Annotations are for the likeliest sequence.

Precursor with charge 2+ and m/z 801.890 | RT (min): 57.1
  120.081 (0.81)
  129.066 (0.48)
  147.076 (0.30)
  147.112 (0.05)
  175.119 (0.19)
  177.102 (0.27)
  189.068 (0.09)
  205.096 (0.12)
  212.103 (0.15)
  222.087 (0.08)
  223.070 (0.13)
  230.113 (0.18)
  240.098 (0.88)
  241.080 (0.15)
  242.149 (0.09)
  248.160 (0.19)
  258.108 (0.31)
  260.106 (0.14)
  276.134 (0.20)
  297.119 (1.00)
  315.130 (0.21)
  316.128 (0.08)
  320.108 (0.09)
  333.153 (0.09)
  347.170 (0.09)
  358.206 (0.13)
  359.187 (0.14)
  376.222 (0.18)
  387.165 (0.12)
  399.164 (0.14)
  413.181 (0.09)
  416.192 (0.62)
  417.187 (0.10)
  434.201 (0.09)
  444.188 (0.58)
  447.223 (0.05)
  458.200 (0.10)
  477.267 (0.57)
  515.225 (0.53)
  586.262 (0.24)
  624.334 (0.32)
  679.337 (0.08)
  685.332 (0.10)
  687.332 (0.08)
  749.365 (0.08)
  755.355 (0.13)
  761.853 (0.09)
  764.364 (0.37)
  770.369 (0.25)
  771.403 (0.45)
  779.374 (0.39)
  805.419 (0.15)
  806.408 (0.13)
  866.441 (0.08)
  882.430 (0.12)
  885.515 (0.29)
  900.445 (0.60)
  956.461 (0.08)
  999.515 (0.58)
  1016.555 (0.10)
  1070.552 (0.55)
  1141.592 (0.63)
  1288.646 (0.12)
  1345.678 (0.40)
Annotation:
147.112  y1
248.160  y2
376.222  y3
477.267  y4
624.334  y5
771.403  y6
900.445  y7
999.515  y8
1070.552  y9
1141.592  y10
1288.646  y11
1345.678  y12
258.108  b2
315.130  b3
358.206  y3-H2O
882.430  y7-H2O
240.098  b2-H2O
241.080  b2-NH3
297.119  b3-H2O
444.188  b4-H2O
515.225  b5-H2O
586.262  b6-H2O
685.332  b7-H2O
230.113  a2
177.102  int GF-CO
205.096  int GF
242.149  int AAV
276.134  int GFA
333.153  int QGF
347.170  int GFAA
447.223  int AVEF
120.081  immonium F
Peptide call: EQGFAAVEFFTQTK (confident, 99%)
Mods: none; Elemental formula: C74H107N17O23; Monoisotopic mass: 1601.7726 Da; Intensity explained: 66%; Cleavages seen: 12 of 13; From protein: Alpha-ketoglutaric semialdehyde dehydrogenase xylA (xylA, A0A0H3C801); Location: 459-472; Species: Caulobacter vibrioides

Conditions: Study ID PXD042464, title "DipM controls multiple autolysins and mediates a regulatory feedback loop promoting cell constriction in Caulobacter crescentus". Species of origin: Caulobacter vibrioides. Recorded for this sample: strain: NA1000 derivative; material: cells; extract: anti-FLAG co-immunoprecipitation after formaldehyde crosslinking. The digesting enzyme was trypsin. For these measurements the instrument was Q Exactive Plus and fragmentation was done by HCD.